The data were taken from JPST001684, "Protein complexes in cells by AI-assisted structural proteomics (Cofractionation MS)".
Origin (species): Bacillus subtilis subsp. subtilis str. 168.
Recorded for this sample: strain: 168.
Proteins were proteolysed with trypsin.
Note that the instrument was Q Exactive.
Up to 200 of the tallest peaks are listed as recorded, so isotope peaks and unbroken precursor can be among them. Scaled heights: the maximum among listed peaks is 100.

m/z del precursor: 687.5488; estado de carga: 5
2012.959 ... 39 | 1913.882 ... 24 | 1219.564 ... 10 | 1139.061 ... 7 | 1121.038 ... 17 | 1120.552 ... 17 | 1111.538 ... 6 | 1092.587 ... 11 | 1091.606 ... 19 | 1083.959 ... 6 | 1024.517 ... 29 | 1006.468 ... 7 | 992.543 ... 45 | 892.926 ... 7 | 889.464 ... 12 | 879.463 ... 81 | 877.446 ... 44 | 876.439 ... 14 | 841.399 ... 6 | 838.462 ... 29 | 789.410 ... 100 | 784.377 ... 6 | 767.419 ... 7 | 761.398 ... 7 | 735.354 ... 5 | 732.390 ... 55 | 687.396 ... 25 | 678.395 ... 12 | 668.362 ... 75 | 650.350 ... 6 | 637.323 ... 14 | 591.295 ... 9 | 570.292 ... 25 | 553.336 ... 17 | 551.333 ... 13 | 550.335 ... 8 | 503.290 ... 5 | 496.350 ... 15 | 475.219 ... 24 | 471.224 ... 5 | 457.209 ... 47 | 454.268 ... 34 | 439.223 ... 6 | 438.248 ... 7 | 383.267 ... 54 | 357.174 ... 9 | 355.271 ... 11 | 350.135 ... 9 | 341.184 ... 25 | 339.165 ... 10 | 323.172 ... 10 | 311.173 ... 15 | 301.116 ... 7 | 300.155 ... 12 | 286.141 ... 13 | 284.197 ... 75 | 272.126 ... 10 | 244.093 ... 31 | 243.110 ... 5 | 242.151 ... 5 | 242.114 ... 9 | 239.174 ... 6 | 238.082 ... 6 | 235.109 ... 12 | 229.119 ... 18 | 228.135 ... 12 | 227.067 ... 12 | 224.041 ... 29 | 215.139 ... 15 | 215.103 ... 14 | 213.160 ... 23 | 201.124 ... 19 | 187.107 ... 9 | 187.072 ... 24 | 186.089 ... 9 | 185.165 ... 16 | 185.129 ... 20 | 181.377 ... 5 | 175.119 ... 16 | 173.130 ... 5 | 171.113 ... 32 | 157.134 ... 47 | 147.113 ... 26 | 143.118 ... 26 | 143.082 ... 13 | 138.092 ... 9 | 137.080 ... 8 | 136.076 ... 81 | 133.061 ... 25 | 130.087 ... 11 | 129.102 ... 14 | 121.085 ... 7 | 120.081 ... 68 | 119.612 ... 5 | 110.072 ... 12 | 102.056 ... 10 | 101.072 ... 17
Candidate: PGSVIVDVAIDQGGIVETVDHITTHDQPTYEK (99%)
Share of listed intensity explained: 33% | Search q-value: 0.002 | Protein: Alanine dehydrogenase (ald, Q08352) | Stretches of unproven order: P1-S3, I10-Q12, G13-I15, T18-D20, H21-I22, T23-Q27, P28-T29, Y30-E31
Fragment matches: 101.07 -> immonium Q; 102.06 -> immonium E; 110.07 -> immonium H; 129.10 -> y1-H2O; 130.09 -> y1-NH3; 136.08 -> immonium Y; 137.08 -> immonium Y M+1; 147.11 -> y1; 228.14 -> int GGI; 242.11 -> b3; 243.11 -> int QGG; 284.20 -> int VAI; 286.14 -> int DVA; 300.16 -> int AID; 301.12 -> int DQG; 323.17 -> b4-H2O; 341.18 -> b4; 439.22 -> y3; 454.27 -> b5; 553.34 -> b6; 637.32 -> y5; 650.35 -> b7-H2O; 668.36 -> b7; 735.35 -> y12^2; 767.42 -> b8; 838.46 -> b9; 892.93 -> y15^2; 1111.54 -> y20-H2O^2; 1120.55 -> y20^2; 1219.56 -> y10; 1913.88 -> y16; 2012.96 -> y17